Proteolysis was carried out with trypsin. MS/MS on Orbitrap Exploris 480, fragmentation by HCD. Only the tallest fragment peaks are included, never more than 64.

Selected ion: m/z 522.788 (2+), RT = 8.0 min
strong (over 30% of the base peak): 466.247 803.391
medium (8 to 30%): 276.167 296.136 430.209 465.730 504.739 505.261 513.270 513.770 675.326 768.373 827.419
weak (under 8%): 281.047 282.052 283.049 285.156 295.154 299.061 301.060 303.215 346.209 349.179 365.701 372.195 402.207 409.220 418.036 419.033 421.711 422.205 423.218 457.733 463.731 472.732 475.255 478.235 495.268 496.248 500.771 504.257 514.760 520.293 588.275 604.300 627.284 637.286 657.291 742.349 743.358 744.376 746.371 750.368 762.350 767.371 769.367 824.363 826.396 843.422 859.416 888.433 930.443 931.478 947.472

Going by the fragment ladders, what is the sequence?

The neutral mass calculated from the precursor m/z 522.788 and charge 2+ is 1043.561 Da.

Reading the y ions from the C-terminus, with water plus a proton (19.018) as the start:
y? 346.209: +327.191 = an open gap
y? 475.255: +129.046 = E
y? 604.300: +129.045 = E
y? 675.326: +71.026 = A
y? 746.371: +71.045 = A
y? 803.391: +57.020 = G
y? 931.478: +128.087 = K
Gap from the last y ion to MH+: 113.09 = L/I

Sequence with mass gaps: LKGAAEE<gap 327.191>. Any L could be I.

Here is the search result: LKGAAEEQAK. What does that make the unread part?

327.191 Da is QAK, whose residues add up to 327.191.
The whole peptide comes to 1043.561 Da, against 1043.561 measured.

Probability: 99%
Assigned peaks:
y3+ 346.209
y9-NH3++ 457.733
y9++ 466.247
y4+ 475.255
y5+ 604.300
y6+ 675.326
y7+ 746.371
y8+ 803.391
b8+ 827.419
y9+ 931.478